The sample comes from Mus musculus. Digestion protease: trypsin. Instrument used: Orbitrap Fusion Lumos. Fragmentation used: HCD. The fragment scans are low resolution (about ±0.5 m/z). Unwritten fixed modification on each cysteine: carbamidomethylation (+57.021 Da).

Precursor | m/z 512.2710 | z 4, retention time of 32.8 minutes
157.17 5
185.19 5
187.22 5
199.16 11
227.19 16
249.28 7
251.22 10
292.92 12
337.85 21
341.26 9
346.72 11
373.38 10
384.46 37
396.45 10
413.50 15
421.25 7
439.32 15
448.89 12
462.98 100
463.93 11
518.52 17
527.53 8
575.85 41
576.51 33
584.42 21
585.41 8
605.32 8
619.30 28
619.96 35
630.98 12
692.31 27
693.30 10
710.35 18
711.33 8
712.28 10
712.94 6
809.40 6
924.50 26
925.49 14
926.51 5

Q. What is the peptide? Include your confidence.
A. HLSTPSSVSPEPQDPAKLR
How sure: very strong

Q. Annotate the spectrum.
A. 157.17 [y1-H2O]; 251.22 [b2]; 292.92 [y5(2+)]; 384.46 [y10(3+)]; 413.50 [y11(3+)]; 421.25 [b4-H2O]; 439.32 [b4]; 448.89 [b9(2+)]; 462.98 [y8(2+)]; 518.52 [y9-H2O(2+)]; 527.53 [y9(2+)]; 575.85 [y10(2+)]; 584.42 [y5]; 585.41 [y5 M+1]; 605.32 [b6-H2O]; 619.30 [y11(2+)]; 692.31 [b7-H2O]; 693.30 [b7-H2O M+1]; 710.35 [b7]; 711.33 [b7 M+1]; 712.28 [y13(2+)]; 809.40 [b8]; 924.50 [y8]; 925.49 [y8 M+1]

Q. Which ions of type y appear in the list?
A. y5, y8, y9, y10, y11 and y13.

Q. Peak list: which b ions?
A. b2, b4, b7, b8 and b9.